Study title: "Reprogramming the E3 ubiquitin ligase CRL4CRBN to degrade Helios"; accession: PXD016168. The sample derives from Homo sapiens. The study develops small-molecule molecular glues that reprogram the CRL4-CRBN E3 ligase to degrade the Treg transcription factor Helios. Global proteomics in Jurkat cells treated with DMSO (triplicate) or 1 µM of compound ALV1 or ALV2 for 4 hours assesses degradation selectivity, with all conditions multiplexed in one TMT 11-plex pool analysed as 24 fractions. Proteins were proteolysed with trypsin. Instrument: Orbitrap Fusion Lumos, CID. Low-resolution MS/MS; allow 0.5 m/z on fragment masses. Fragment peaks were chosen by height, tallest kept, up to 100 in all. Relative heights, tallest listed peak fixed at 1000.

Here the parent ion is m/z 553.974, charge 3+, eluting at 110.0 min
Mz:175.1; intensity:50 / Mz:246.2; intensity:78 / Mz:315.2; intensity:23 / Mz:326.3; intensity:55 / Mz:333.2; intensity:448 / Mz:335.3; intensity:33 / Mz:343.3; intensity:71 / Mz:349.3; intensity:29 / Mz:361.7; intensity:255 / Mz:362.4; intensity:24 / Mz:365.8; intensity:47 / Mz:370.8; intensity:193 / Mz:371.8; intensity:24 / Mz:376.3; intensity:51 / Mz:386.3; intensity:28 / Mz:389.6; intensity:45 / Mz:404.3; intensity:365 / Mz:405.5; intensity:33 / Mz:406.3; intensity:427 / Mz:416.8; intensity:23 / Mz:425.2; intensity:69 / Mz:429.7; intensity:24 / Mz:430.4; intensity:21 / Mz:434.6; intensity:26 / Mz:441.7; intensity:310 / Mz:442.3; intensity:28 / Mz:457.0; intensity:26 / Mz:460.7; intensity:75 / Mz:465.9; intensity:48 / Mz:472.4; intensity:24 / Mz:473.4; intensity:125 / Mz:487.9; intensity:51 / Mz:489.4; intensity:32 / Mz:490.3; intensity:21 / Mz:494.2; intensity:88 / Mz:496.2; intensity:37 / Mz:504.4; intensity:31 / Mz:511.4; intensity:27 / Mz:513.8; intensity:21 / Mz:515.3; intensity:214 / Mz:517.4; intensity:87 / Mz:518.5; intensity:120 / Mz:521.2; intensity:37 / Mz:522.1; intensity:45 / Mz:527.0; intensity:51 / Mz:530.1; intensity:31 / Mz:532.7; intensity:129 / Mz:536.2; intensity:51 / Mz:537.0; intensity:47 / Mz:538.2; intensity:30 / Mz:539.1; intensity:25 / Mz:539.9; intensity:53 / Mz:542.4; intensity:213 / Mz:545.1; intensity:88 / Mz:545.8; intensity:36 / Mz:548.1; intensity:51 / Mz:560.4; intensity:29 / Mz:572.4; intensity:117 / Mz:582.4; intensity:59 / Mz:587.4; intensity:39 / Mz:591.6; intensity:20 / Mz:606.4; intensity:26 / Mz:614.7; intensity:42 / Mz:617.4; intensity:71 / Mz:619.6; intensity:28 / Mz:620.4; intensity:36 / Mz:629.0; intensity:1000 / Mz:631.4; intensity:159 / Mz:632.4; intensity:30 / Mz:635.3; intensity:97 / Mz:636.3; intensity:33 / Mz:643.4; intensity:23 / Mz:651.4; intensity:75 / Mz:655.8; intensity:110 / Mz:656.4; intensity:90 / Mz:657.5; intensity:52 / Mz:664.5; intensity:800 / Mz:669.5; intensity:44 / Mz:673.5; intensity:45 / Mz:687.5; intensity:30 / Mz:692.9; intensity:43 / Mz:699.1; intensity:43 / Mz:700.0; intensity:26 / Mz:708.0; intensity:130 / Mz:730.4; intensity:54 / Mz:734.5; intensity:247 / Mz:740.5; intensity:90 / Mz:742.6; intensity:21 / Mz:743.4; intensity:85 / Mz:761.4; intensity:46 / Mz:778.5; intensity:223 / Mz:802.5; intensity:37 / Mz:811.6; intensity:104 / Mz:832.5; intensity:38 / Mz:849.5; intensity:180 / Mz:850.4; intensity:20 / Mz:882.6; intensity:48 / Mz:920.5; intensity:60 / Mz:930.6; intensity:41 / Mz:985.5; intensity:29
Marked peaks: 175.1 [y1], 246.2 [y2], 333.2 [y3], 404.3 [y4], 517.4 [y5], 631.4 [y6], 778.5 [y7], 849.5 [y8], 425.2 [y8(2+)], 920.5 [y9], 496.2 [y10(2+)], 343.3 [b1], 511.4 [b3], 582.4 [b4], 669.5 [b5], 740.5 [b6], 370.8 [b6(2+)], 811.6 [b7], 406.3 [b7(2+)], 882.6 [b8], 441.7 [b8(2+)], 515.3 [b9(2+)], 572.4 [b10(2+)], 629.0 [b11(2+)], 664.5 [b12(2+)], 708.0 [b13(2+)], 743.4 [b14(2+)], 386.3 [y4-18], 734.5 [b14-18(2+)], 632.4 [y6+i], 850.4 [y8+i]
Top hit: [TMT6plex]-IPAASAAAM[Oxidation]NLASAR - 0.99
Mods: a TMT 6/10/11-plex tag on the N-terminus and oxidation on M9
Calculated mass: 1658.8977 Da
Explained intensity: 62%
Bond coverage: 13 of 14
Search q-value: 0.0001
Organism: Homo sapiens
Precursor neutral mass: 1658.900 Da